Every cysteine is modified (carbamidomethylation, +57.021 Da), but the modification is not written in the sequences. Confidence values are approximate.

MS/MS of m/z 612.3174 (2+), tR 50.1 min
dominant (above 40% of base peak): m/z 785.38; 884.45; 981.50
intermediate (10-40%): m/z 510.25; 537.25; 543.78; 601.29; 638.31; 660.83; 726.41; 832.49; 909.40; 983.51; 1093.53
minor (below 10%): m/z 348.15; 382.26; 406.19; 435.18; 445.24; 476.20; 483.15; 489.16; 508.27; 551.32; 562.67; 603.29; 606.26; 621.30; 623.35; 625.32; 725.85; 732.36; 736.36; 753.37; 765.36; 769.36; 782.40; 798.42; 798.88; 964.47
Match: LEPVFQEYAK (99%)
PTMs: none
Elemental formula: C58H86N12O17
Calculated monoisotopic mass: 1222.6234 Da
Explained intensity: 50%
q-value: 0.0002
Neutral mass: 1222.620 Da
Marked peaks:
y4 510.25
y5 638.31
y6 785.38
y7 884.45
y8 981.50
y8-NH3 964.47
internal PVFQE 601.29

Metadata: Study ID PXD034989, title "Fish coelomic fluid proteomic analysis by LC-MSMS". Digestion of the proteins employed trypsin. The experiment used timsTOF Pro as its mass spectrometer.